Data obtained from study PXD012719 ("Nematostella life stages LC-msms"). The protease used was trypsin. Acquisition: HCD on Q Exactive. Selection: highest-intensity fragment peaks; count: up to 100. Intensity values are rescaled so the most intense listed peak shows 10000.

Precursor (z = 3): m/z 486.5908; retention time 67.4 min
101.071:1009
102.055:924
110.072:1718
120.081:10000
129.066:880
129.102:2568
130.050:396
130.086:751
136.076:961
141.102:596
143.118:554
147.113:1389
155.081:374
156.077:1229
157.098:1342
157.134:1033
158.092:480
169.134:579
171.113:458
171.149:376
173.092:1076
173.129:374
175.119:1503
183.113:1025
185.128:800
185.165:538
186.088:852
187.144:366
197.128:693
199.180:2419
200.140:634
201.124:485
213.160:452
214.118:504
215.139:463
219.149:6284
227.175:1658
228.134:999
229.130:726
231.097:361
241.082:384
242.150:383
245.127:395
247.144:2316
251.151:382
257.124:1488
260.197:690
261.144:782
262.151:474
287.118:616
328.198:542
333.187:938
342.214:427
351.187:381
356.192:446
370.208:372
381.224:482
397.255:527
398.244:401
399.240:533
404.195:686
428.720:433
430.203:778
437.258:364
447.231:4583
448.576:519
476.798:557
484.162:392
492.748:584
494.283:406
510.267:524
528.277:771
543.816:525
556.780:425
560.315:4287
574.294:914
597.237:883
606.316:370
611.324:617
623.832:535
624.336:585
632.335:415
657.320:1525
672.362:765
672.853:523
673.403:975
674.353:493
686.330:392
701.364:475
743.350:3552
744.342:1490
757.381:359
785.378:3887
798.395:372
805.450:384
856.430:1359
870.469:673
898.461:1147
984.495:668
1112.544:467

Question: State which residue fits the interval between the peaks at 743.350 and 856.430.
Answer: The gap equals 113.080 and corresponds to leucine or isoleucine (L/I), which has a residue mass of 113.084.

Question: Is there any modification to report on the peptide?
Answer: Yes, list carbamidomethylation on C10.

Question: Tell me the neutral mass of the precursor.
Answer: That works out to 1456.751 Da: (m/z − 1.00728) × 3.

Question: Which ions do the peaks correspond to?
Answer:
y1	147.113
y2	260.197
y3	397.255
y5	686.330
y6	743.350
y7	856.430
y7 2+	428.720
y9	984.495
y9 2+	492.748
y11	1112.544
y11 2+	556.780
y12 2+	606.316
b2	247.144
y1-H2O	129.102
y1-NH3	130.086
b2-H2O	229.130
b3-H2O	328.198
a2	219.149
internal GAG	186.088
internal VGA	228.134
internal GAI	242.150
internal GAGA	257.124
internal GC[Carbamidomethyl]EH	484.162
imm E	102.055
imm H	110.072
imm F	120.081

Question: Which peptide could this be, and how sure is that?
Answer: FVVGAGAIGC[Carbamidomethyl]EHLK (99%)

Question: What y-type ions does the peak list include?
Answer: y1, y2, y3, y5, y6, y7, y9, y11 and y12.

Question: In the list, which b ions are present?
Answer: b2.

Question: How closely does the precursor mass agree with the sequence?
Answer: Expected m/z 486.5905; deviation +0.6 ppm.

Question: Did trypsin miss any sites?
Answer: Missed cleavages: none.